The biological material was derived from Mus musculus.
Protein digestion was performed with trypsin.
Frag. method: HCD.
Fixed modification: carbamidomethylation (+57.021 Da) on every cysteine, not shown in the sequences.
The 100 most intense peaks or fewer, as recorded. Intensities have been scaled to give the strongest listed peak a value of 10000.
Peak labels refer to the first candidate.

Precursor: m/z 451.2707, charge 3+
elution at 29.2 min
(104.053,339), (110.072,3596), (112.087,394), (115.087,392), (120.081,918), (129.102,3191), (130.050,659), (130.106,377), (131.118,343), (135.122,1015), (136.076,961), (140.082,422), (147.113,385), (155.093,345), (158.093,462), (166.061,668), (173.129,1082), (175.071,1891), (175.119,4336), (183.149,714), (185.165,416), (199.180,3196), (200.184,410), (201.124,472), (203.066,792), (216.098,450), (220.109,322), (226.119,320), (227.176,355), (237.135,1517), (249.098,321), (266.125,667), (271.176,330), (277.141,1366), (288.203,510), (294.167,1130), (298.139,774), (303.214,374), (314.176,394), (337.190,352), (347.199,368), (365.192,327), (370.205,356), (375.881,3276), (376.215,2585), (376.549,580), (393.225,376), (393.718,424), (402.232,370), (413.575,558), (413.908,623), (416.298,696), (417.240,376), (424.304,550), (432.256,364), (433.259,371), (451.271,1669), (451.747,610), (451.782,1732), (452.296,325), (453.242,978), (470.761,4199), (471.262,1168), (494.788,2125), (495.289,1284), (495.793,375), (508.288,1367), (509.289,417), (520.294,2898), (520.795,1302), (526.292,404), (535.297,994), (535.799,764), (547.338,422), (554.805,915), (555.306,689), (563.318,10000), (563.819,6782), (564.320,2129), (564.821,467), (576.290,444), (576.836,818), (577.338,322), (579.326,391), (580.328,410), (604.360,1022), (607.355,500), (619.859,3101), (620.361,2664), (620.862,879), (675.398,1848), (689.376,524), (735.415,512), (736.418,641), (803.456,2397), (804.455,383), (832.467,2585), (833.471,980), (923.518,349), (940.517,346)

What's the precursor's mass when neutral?
1350.790 Da, obtained as 3 × (m/z − 1.00728).

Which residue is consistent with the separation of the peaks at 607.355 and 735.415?
The match is glutamine (Q): gap 128.060, residue mass 128.059.

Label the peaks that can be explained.
110.072 -> Imm-H | 112.087 -> Imm-R-NH3 | 136.076 -> Imm-Y | 158.093 -> y1-NH3+ | 175.119 -> y1+ | 199.180 -> a2+ | 200.184 -> a2+ isotope | 227.176 -> b2+ | 271.176 -> y2-NH3+ | 288.203 -> y2+ | 375.881 -> y9+++ | 376.215 -> y9+++ isotope | 376.549 -> y9+++ 2nd isotope | 413.575 -> y10+++ | 413.908 -> y10+++ isotope | 433.259 -> y3-H2O+ | 451.271 -> p+++ | 494.788 -> y8++ | 495.289 -> y8++ isotope | 495.793 -> y8++ 2nd isotope | 508.288 -> y4+ | 509.289 -> y4+ isotope | 554.805 -> y9-NH3++ | 555.306 -> y9-NH3++ isotope | 563.318 -> y9++ | 563.819 -> y9++ isotope | 564.320 -> y9++ 2nd isotope | 564.821 -> y9++ 3rd isotope | 607.355 -> y5+ | 619.859 -> y10++ | 620.361 -> y10++ isotope | 620.862 -> y10++ 2nd isotope | 735.415 -> y6+ | 832.467 -> y7+ | 833.471 -> y7+ isotope

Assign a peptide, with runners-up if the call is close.
LLHRPQVGYIR
Probability correct: 0.99